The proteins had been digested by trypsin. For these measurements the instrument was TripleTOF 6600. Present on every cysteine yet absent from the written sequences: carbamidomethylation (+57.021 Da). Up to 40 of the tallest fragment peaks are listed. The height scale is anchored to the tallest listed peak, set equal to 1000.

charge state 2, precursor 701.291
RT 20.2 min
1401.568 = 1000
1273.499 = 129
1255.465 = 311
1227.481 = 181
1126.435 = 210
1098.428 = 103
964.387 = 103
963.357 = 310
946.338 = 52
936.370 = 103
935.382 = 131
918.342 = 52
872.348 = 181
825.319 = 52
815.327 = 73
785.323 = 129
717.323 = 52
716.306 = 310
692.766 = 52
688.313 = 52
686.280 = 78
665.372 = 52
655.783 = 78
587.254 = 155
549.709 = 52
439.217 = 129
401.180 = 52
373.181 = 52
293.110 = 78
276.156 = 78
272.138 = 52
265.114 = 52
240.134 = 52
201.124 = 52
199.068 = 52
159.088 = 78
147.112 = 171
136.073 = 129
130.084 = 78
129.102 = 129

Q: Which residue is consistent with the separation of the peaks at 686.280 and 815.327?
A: The separation is 129.047, consistent with glutamate (E) at residue mass 129.043.

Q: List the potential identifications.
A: RDEWESCYEK
How sure: confident, 99%

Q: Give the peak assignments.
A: 1401.568 -> parent, 1255.465 -> b9, 716.306 -> b5, 963.357 -> b7, 1126.435 -> b8, 1227.481 -> y9-H2O, 147.112 -> y1, 587.254 -> b4, 129.102 -> y1-H2O, 136.073 -> Imm-Y, 439.217 -> y3, 785.323 -> b6-H2O, 1098.428 -> a8, 130.084 -> y1-NH3, 276.156 -> y2, 686.280 -> y5, 815.327 -> y6, 272.138 -> b2, 373.181 -> a3, 401.180 -> b3, 692.766 -> parent-NH3 2+, 946.338 -> b7-NH3

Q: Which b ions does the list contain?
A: b2, b3, b4, b5, b7, b8 and b9.

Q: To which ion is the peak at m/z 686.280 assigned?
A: What appears at m/z 686.280 is y5, namely the last 5 residues (SCYEK), charge 1+.